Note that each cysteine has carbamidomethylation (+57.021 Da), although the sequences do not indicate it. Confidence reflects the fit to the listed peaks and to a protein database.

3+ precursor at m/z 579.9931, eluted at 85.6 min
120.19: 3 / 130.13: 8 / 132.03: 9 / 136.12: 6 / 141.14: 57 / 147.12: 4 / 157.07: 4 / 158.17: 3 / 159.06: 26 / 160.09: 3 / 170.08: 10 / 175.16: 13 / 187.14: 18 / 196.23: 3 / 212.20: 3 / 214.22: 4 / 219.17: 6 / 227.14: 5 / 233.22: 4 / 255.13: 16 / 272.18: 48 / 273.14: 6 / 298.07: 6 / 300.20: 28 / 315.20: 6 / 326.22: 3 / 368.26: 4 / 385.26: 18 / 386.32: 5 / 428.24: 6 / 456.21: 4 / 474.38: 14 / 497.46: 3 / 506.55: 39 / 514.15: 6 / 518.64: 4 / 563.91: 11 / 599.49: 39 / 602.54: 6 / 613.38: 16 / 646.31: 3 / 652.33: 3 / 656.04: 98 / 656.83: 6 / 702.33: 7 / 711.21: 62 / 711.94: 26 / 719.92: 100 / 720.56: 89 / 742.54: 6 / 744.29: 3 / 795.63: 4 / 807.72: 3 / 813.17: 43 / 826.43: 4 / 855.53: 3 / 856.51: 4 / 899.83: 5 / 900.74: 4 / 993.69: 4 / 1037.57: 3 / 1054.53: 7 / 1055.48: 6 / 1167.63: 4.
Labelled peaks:
  719.92 y12^2+
  656.04 y11^2+
  272.18 y2
  813.17 y13^2+
  506.55 y8^2+
  599.49 y10^2+
  300.20 b2
  159.06 W immonium
  385.26 y3
  255.13 y2-17
  613.38 y5
  474.38 y12-18^3+
  175.16 y1
  742.54 y6
  386.32 y3 isotope
  157.07 y1-18
  368.26 y3-17
  855.53 y7
Suggested sequence: LWQIADRLEVEIPR
Posterior probability: 0.99
Other possibilities: none
Mods: none
Precursor mass error: +0.1 ppm
Backbone bonds with an ion: 11 of 13
Measured neutral mass: 1736.957 Da

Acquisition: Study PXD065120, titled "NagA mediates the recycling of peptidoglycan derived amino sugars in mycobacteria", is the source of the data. Organism of origin: Mycolicibacterium smegmatis. Conditions of this sample: material: whole cells; medium: Middlebrook 7H9; time: mid-exponential phase (OD600 0.8); genotype: nagA deletion mutant. Enzyme: trypsin. MS used: Orbitrap Fusion. Fragment masses are of low resolution, good to about 0.5 m/z.